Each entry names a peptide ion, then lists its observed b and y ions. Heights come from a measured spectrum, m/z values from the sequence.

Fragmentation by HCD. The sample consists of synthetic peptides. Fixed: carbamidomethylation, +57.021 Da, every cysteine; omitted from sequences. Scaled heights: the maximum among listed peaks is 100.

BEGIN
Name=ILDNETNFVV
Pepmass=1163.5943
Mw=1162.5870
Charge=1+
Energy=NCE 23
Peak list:
1046.515  100.0 b9,
947.447  74.0 b8,
800.378  16.0 b7,
585.288  13.0 b5,
686.336  11.0 b6
END

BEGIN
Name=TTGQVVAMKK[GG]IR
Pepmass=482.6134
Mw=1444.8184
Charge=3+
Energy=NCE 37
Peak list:
860.513  100.0 y6,
959.582  67.0 y7,
789.476  47.0 y5,
658.436  42.0 y4,
530.341  36.0 y3,
1058.650  28.0 y8,
480.295  22.0 y7^2+,
430.760  18.0 y6^2+,
203.103  15.0 b2,
288.203  12.0 y2,
529.829  12.0 y8^2+,
622.369  12.0 y10^2+,
175.119  10.0 y1,
395.242  8.0 y5^2+,
329.722  4.0 y4^2+,
593.858  3.0 y9^2+,
672.893  3.0 y11^2+,
487.251  2.0 b5,
586.320  2.0 b6,
388.183  1.0 b4
END

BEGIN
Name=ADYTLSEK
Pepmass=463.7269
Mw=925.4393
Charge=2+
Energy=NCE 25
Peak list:
740.383  100.0 y6,
187.071  88.0 b2,
577.319  64.0 y5,
476.271  47.0 y4,
370.695  38.0 y6^2+,
363.187  36.0 y3,
855.409  31.0 y7,
147.113  9.0 y1,
350.135  9.0 b3,
276.155  7.0 y2,
451.182  6.0 b4,
428.208  2.0 y7^2+
END